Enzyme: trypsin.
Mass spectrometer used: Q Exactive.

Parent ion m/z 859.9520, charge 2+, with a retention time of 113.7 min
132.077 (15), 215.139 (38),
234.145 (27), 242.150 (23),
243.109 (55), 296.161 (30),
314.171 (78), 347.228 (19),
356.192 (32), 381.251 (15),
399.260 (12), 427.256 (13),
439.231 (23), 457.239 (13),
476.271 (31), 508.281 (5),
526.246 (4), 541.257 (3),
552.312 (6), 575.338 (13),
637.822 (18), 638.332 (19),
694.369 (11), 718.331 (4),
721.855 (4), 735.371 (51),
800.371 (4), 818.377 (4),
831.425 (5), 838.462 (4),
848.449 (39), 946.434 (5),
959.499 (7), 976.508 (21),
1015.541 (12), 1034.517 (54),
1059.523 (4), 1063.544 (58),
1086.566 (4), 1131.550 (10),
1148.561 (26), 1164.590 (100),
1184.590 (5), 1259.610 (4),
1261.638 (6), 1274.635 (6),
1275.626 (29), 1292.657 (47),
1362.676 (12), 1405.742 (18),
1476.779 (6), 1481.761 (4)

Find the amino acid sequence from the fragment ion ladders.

Converting the precursor at m/z 859.9520 (2+) to neutral mass gives 1717.889 Da.

y series, reading in from the C-terminus, initial value water plus a proton (19.018):
y2 234.145: +215.127 = perhaps K + S (order unknown)
y3 347.228: +113.083 = L/I
y4 476.271: +129.043 = E
y5 575.338: +99.067 = V
y6 735.371: +160.033 = C(+57.02)
y7 848.449: +113.078 = L/I
y8 976.508: +128.059 = Q
y9 1063.544: +87.036 = S
y10 1164.590: +101.046 = T
y11 1292.657: +128.067 = Q
y12 1405.742: +113.085 = L/I
y13 1476.779: +71.037 = A
From the last y ion to the whole peptide (MH+): 242.12 = perhaps E + L/I, or N + Q (order unknown)

b ladder, starting at 1.007 for a proton, read from the N-terminus:
b? 314.171: +313.164 = residues left unassigned
b? 427.256: +113.085 = L/I

From these steps alone: <242.12>ALQTSQLC[+57.0215]VEL<215.127>. L stands for leucine or isoleucine, which have the same mass.

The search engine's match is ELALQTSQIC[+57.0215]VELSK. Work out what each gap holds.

242.12: EL, 242.127 by calculation
215.127: SK, 215.127 by calculation
Calculated mass 1717.892 Da; observed 1717.889 Da.

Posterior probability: 99%
Interpreted peaks:
y(10): 1164.590
b(3): 314.171
y(9): 1063.544
y(6): 735.371
y(11): 1292.657
y(7): 848.449
a(2): 215.139
y(4): 476.271
b(3)-H2O: 296.161
y(11)-NH3: 1275.626
y(2): 234.145
int LQ: 242.150
y(8): 976.508
y(3): 347.228
y(12): 1405.742
y(11)-H2O++: 637.822
y(5): 575.338
b(4): 427.256
a(4): 399.260
y(12)-H2O++: 694.369
y(11)-H2O: 1274.635
y(13): 1476.779
y(7)-NH3: 831.425